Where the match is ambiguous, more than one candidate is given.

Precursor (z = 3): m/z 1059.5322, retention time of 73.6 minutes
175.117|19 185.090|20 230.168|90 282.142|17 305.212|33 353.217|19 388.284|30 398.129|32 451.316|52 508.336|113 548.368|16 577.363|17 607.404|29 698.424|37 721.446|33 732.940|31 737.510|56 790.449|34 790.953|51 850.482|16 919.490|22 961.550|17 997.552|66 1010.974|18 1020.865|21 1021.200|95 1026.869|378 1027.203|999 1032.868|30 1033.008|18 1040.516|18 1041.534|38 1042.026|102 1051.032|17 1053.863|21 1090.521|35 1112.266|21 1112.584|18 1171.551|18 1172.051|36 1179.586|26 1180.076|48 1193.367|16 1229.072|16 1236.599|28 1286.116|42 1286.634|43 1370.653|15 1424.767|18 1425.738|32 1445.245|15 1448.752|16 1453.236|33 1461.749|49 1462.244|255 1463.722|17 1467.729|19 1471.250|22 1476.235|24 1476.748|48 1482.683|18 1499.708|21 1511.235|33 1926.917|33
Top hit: (tmtpro)-K(tmtpro)PYRIES(ph)DEEEDFENVGK(tmtpro), 99%
Precursor mass error: -4.7 ppm
Matched intensity: 64%
Cleavages seen: 12 of 17
Organism: Homo sapiens
Measured neutral mass: 3175.575 Da
Peak assignments:
451.316  y1+
508.336  y2+
607.404  y3+
721.446  y4+
850.482  y5+
997.552  y6+
1112.584  y7+
1370.653  y9+
1499.708  y10+
737.510  b1+
577.363  b4++
698.424  b6++
1033.008  b11++
1090.521  b12++
1482.683  y10-NH3+
1171.551  y17-H3PO4++
732.940  b7-H3PO4++
790.449  b8-H3PO4++
919.490  b10-H3PO4++
1041.534  b12-H3PO4++
1179.586  b14-H3PO4++
1236.599  b15-H3PO4++
1286.116  b16-H3PO4++
1026.869  precursor-H3PO4+++
1053.863  precursor-NH3+++
305.212  whole tag
790.953  b8-H3PO4++ iso1
1027.203  precursor-H3PO4+++ iso1
1172.051  y17-H3PO4++ iso1

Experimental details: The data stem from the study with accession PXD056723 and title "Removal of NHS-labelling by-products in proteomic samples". Organisms in this study: Homo sapiens and Bos taurus. Recorded for this sample: strain: Expi293; material: cell line tryptic peptides; treatment: pooled quench conditions; extract: phosphopeptide enriched (Zr IMAC); pooled channels: Tris, hydroxylamine, methylamine quench. Digestion protease: trypsin. Spectra were recorded on Orbitrap Ascend using HCD fragmentation.